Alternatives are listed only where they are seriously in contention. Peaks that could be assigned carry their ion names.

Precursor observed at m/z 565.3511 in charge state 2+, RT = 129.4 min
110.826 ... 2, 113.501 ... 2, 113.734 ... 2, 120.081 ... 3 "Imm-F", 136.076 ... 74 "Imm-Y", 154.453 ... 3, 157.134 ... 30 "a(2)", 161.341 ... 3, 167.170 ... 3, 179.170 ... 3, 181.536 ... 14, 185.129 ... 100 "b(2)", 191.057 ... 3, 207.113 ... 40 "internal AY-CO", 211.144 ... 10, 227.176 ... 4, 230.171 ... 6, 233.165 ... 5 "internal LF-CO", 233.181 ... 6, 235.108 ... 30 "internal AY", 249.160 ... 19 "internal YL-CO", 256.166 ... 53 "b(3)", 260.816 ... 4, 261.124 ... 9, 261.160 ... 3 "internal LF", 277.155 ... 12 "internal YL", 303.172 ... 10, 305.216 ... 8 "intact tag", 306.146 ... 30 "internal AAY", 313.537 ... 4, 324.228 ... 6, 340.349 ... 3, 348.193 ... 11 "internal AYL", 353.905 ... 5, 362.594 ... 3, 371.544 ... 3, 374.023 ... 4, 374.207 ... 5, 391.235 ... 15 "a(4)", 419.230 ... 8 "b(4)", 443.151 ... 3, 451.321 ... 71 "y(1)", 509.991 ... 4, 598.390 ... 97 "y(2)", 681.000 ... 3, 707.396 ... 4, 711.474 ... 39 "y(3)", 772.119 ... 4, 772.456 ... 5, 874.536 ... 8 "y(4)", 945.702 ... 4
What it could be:
#1 IAAYLFK(tmtpro) 95%
Formula: C50[13C]7H89N9[15N]2O12 | Calculated mass: 1128.6868 Da | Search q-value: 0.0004 | Measured neutral mass: 1128.688 Da

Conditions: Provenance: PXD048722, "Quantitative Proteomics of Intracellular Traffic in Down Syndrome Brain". Source organism: Mus musculus. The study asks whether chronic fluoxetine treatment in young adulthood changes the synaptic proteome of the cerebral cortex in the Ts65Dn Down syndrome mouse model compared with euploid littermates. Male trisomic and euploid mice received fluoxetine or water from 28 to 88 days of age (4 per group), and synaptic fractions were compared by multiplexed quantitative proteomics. Sample details: strain: Ts65Dn x B6C3F1 offspring; material: cerebral cortex synaptic fraction; extract: Triton-insoluble synaptic fraction. Digestion protease: trypsin. Acquisition was done on Orbitrap Fusion.